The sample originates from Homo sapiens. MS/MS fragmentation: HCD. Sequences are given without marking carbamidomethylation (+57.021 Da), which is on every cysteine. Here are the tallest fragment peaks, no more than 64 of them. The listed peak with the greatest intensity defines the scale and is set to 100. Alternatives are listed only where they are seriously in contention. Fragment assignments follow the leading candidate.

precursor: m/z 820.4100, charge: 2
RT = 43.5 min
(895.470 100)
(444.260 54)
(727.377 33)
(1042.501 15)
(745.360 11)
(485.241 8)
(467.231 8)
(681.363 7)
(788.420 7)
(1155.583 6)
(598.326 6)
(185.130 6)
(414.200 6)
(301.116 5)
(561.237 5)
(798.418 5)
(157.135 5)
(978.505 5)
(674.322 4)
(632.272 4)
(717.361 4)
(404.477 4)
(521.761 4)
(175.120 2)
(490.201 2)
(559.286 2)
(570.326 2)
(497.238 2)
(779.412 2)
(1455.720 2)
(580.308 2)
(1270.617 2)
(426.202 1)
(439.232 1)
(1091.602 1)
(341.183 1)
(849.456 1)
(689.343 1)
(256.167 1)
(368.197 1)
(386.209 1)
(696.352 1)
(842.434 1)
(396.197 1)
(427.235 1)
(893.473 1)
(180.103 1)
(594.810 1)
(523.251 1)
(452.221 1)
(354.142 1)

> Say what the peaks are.
- 157.14: a2+
- 175.12: y1+
- 185.13: b2+
- 256.17: b3+
- 301.12: internal AGGD
- 427.24: y4-NH3+
- 439.23: y9-H2O++
- 444.26: y4+
- 452.22: internal PAPAD
- 467.23: b6-H2O+
- 485.24: b6+
- 521.76: y10++
- 559.29: y5+
- 570.33: a7+
- 580.31: b7-H2O+
- 598.33: b7+
- 681.36: b8-CH4SO+
- 717.36: a8+
- 727.38: y7+
- 745.36: b8+
- 788.42: p-CH4SO++
- 798.42: y8+
- 849.46: b10-CH4SO+
- 895.47: y9+
- 978.51: y10-CH4SO+
- 1042.50: y10+
- 1155.58: y11+
- 1270.62: y12+

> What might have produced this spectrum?
ALAGGDLM(+15.99)PAPADPTAR [high, 90%]